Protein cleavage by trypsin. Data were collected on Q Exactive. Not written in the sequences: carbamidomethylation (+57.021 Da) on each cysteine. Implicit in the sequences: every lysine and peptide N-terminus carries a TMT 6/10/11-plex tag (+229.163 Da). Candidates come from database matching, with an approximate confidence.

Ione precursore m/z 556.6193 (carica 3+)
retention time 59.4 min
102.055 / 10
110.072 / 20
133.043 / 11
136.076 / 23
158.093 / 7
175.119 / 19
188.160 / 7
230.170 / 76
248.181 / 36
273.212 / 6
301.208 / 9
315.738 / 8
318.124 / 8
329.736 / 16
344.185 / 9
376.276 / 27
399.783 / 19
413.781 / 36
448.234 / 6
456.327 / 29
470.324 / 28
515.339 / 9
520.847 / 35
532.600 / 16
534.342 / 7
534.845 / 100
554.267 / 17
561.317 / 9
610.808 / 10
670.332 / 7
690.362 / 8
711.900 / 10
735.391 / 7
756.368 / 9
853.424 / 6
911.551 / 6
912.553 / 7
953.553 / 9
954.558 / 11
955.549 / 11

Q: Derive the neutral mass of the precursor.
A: In daltons, 1666.836, from (m/z − 1.00728) × 3.

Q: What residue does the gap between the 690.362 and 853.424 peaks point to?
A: Taking the difference yields 163.062, in agreement with tyrosine (Y), residue mass 163.063.

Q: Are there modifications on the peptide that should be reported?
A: The answer is no.

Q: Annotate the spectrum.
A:
y(1): 175.119
y(3): 448.234
y(4): 561.317
y(5): 690.362
y(6): 853.424
b(1): 301.208
b(4)^2: 344.185
b(7)^2: 554.267
b(8)^2: 610.808
y(1)-NH3: 158.093
y(2)-NH3: 318.124
b(4)-NH3: 670.332
a(1): 273.212
E immonium: 102.055
C(cam) immonium: 133.043
Y immonium: 136.076
cleaved tag: 230.170

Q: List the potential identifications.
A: ADRDQYELLCR
Chance of being right: 0.99

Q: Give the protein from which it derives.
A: Serotransferrin (TF, A0ABI7XZV6), residues 242 to 252.

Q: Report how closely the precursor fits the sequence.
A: The calculated m/z is 556.6173, so the error is +3.6 ppm.

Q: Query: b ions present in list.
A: b1, b4, b7 and b8.

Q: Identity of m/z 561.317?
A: m/z 561.317 is labelled y(4), which refers to the last 4 residues (LLCR), charge 1+.